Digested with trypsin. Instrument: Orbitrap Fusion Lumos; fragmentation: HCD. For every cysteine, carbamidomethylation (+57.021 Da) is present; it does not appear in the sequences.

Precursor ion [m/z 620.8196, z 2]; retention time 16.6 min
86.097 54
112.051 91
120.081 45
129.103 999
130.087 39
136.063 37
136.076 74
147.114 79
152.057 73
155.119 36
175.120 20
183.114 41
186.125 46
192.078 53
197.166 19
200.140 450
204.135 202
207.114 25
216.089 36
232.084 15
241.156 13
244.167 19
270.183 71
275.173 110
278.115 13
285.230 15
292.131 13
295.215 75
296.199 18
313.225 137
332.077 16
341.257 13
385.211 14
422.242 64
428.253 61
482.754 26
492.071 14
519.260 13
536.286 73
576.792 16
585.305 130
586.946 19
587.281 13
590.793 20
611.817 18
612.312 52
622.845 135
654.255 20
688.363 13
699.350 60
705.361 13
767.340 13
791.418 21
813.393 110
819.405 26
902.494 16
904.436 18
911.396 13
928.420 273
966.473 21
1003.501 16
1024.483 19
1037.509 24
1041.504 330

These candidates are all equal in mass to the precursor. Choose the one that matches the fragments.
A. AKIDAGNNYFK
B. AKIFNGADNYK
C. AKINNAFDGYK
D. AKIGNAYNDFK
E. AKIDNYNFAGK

E
Matched fragment ions of the b and y series: 8 for A, 6 for B, 6 for C, 6 for D and 18 for E.

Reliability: confident, 99%
Fragment annotation: y1 (147.11) | y2 (204.14) | y3 (275.17) | y4 (422.24) | y5 (536.29) | y6 (699.35) | y7 (813.39) | y8 (928.42) | y9 (1041.50) | y10^2 (585.31) | b2 (200.14) | b3 (313.23) | b4 (428.25) | b6 (705.36) | b7 (819.41) | b8 (966.47) | b9 (1037.51) | b9^2 (519.26) | y1-H2O (129.10) | y1-NH3 (130.09) | y2-H2O (186.13) | y8-NH3 (911.40) | y9-NH3 (1024.48) | y10-NH3^2 (576.79) | b2-NH3 (183.11) | b3-H2O (295.22) | b3-NH3 (296.20) | a3 (285.23) | parent-H2O^2 (611.82) | parent-NH3^2 (612.31) | int NY (278.12) | imm(L/I) (86.10) | imm(F) (120.08) | imm(Y) (136.08)